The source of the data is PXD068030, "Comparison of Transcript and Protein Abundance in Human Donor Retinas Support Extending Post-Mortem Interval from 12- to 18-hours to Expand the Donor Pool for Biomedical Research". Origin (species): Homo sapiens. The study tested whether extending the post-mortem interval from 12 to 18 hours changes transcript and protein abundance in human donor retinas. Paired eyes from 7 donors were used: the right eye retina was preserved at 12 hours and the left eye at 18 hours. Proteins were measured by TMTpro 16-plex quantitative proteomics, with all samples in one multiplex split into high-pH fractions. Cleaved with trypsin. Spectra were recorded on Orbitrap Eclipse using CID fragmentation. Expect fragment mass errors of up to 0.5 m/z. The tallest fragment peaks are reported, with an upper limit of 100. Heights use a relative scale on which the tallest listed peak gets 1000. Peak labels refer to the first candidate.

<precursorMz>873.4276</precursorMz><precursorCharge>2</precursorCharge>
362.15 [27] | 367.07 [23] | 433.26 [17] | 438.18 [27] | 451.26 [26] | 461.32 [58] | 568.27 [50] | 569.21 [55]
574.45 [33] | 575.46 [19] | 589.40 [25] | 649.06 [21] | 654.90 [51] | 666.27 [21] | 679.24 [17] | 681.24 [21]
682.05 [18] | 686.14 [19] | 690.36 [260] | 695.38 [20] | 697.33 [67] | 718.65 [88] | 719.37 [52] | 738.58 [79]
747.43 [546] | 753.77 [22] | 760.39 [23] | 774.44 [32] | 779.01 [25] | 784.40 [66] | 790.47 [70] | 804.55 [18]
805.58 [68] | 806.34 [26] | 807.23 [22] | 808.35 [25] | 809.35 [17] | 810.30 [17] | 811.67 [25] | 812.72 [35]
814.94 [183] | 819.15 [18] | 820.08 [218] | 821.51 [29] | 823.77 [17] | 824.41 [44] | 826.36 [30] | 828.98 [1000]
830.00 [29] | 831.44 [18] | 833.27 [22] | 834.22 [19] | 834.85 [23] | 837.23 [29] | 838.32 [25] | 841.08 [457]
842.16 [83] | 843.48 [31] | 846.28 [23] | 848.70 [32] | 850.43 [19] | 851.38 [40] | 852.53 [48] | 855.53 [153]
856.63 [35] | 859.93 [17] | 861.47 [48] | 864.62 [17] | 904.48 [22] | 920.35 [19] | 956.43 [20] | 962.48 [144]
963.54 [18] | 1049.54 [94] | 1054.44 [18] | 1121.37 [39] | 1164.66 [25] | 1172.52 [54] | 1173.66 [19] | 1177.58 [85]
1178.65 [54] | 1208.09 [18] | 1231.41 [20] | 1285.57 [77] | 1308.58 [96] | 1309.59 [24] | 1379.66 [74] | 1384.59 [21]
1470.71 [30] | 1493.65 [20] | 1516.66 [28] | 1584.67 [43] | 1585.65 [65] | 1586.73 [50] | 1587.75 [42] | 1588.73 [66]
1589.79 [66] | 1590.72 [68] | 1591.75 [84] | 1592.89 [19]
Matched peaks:
b1 362.15
y4 367.07
a2 433.26
y5 438.18
b2 461.32
y6 569.21
y7 697.33
b5 719.37
y8 784.40
b6 790.47
b7-H2O 843.48
b7 861.47
y10 956.43
b8 962.48
b8+i 963.54
b9 1049.54
b10 1177.58
b10+i 1178.65
y14 1285.57
b11 1308.58
b11+i 1309.59
b12 1379.66
y15 1384.59
Top candidate: [TMTpro]-GVGSNAATSQMAGGYA [90%]
Modifications: a TMTpro tag on the N-terminus; Error: +1.8 ppm; Bonds covered: 10 of 15; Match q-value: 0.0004; Taxon: Homo sapiens; Precursor neutral mass: 1744.841 Da; Residues the ladder does not order: G3-N5, G13-A16